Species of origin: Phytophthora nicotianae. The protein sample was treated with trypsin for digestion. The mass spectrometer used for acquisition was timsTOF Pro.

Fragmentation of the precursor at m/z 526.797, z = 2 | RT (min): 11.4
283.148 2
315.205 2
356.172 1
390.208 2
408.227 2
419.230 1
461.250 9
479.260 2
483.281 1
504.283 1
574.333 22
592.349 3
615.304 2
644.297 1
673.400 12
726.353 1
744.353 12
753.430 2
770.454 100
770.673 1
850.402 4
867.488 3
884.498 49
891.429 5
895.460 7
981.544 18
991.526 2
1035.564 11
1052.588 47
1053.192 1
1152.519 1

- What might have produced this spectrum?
    APNPVLAQSR	0.99

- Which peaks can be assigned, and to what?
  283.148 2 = ?
315.205 2 = ?
356.172 1 = ?
390.208 2 = y3
408.227 2 = int(PNPV)
419.230 1 = ?
461.250 9 = y4
479.260 2 = b5
483.281 1 = ?
504.283 1 = ?
574.333 22 = y5
592.349 3 = b6
615.304 2 = ?
644.297 1 = ?
673.400 12 = y6
726.353 1 = ?
744.353 12 = ?
753.430 2 = y7-NH3
770.454 100 = y7
770.673 1 = ?
850.402 4 = ?
867.488 3 = ?
884.498 49 = y8
891.429 5 = ?
895.460 7 = ?
981.544 18 = y9
991.526 2 = ?
1035.564 11 = ?
1052.588 47 = precursor
1053.192 1 = ?
1152.519 1 = ?

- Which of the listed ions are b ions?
  b5 and b6.

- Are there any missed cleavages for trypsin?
  No missed sites.

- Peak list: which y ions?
  y3, y4, y5, y6, y7, y8 and y9.